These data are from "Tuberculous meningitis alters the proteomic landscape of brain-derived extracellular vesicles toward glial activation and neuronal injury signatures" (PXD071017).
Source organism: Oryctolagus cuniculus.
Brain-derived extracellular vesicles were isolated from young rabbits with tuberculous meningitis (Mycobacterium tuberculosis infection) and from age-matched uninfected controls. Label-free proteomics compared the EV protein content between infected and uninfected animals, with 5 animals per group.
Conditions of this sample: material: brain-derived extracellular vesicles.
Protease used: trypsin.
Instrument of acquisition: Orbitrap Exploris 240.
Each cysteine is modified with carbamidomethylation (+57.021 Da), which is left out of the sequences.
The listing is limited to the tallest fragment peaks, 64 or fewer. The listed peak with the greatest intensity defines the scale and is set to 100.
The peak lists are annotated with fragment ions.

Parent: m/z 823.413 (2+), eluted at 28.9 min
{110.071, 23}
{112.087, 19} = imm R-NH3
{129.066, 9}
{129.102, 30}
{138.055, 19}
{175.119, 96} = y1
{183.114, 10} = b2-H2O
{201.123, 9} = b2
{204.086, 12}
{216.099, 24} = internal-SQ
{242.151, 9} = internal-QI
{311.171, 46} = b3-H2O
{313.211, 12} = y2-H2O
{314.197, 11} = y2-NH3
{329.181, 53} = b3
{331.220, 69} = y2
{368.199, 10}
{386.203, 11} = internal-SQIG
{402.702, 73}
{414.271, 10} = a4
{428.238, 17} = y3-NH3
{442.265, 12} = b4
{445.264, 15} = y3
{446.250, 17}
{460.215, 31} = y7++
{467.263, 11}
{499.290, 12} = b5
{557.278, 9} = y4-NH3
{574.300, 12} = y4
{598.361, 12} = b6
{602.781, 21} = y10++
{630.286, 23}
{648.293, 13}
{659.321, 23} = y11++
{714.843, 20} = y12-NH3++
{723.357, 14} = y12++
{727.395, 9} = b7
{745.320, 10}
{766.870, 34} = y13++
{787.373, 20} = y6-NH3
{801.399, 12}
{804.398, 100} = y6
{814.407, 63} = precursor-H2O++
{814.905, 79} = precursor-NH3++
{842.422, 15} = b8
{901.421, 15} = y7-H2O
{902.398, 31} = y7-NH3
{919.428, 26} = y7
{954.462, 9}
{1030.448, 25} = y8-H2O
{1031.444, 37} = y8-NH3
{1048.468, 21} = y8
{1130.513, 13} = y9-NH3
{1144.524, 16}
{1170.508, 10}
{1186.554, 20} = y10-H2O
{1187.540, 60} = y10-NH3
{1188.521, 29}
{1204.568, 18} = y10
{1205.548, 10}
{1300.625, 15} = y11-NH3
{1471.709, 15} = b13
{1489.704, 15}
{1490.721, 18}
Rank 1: LSQIGVEN(+0.98)TEENRR - 99%
Formula: C66H112N22O27; Monoisotopic mass: 1644.8067 Da; Intensity explained: 76%; Protein: Fructose-bisphosphate aldolase (ALDOC, G1T652); Position in protein: 44-57; Taxon: Oryctolagus cuniculus; Residues the ladder does not order: T9-E10